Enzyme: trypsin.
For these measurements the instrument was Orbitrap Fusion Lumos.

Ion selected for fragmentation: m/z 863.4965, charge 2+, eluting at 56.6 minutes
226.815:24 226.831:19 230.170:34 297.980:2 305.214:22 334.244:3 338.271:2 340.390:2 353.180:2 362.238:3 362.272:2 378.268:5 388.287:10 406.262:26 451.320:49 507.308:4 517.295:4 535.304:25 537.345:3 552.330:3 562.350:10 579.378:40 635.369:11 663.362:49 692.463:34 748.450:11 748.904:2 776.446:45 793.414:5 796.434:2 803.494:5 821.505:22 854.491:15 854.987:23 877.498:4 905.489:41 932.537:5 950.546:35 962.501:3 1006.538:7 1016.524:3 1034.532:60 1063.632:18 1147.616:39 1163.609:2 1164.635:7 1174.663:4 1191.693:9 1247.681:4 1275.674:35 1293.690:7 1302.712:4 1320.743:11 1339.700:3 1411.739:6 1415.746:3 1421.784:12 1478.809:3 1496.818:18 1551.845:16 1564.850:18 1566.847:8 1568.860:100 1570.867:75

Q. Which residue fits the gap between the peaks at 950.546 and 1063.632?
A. The gap is 113.086, which matches leucine or isoleucine (L/I), residue mass 113.084.

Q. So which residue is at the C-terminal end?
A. K, lysine.

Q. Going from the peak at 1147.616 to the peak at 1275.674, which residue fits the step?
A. That is a gap of 128.058, so it matches glutamine (Q) (residue mass 128.059).

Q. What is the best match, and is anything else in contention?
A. (+304.21)-TQ(+0.98)QIEELQK(+304.21) (secure, 99%)

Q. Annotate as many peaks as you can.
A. 305.214 -> whole tag; 378.268 -> a(1)+; 406.262 -> b(1)+; 451.320 -> y(1)+; 507.308 -> a(2)+; 517.295 -> b(2)-H2O+; 535.304 -> b(2)+; 562.350 -> y(2)-NH3+; 579.378 -> y(2)+; 635.369 -> a(3)+; 663.362 -> b(3)+; 692.463 -> y(3)+; 748.450 -> a(4)+; 776.446 -> b(4)+; 803.494 -> y(4)-H2O+; 821.505 -> y(4)+; 854.491 -> parent-H2O++; 854.987 -> parent-NH3++; 877.498 -> a(5)+; 905.489 -> b(5)+; 932.537 -> y(5)-H2O+; 950.546 -> y(5)+; 1006.538 -> a(6)+; 1016.524 -> b(6)-H2O+; 1034.532 -> b(6)+; 1063.632 -> y(6)+; 1147.616 -> b(7)+; 1174.663 -> y(7)-NH3+; 1191.693 -> y(7)+; 1247.681 -> a(8)+; 1275.674 -> b(8)+; 1302.712 -> y(8)-H2O+; 1320.743 -> y(8)+

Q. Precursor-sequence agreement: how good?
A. Calc. m/z 863.4976, error -1.2 ppm.

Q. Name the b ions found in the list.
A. b1, b2, b3, b4, b5, b6, b7 and b8.

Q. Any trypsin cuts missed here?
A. Missed sites: 0.